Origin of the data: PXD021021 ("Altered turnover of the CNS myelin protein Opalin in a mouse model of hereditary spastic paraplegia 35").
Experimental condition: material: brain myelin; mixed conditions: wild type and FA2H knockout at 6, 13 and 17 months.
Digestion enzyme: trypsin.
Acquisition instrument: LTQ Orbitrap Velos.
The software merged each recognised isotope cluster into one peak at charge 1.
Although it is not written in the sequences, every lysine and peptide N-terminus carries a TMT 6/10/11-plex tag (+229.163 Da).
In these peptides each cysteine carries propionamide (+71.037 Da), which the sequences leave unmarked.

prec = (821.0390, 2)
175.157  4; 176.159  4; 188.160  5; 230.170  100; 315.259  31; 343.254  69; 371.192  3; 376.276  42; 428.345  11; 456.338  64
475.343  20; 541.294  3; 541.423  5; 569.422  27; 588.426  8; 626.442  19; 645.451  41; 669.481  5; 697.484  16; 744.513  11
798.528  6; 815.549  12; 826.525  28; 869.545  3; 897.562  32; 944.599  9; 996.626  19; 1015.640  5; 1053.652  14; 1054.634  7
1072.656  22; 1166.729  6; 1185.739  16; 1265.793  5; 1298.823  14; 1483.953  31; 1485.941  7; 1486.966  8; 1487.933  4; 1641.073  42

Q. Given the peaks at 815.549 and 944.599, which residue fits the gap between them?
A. They sit 129.050 apart, and that matches glutamate (E) (residue mass 129.043).

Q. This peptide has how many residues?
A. Length: 12 residues.

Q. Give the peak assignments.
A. tag ion 230.170 | a1 315.259 | b1 343.254 | int. LGAE 371.192 | y1 376.276 | a2 428.345 | b2 456.338 | y2 475.343 | a3 541.423 | b3 569.422 | y3 588.426 | b4 626.442 | y4 645.451 | a5 669.481 | b5 697.484 | y5 744.513 | y6-NH3 798.528 | y6 815.549 | b6 826.525 | b7 897.562 | y7 944.599 | b8 996.626 | y8 1015.640 | b9 1053.652 | y9-H2O 1054.634 | y9 1072.656 | b10 1166.729 | y10 1185.739 | b11 1265.793 | y11 1298.823 | precursor 1641.073

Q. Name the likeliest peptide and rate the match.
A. LLLGAEAVGLVK - very strong

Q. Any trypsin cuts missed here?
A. Missed cleavages: none.

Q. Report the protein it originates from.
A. Anoctamin-10 (Ano10, Q8BH79), residues 79 to 90.

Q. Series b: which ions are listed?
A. b1, b2, b3, b4, b5, b6, b7, b8, b9, b10 and b11.

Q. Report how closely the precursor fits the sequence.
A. The error is -0.5 ppm, given a calculated m/z of 821.0394.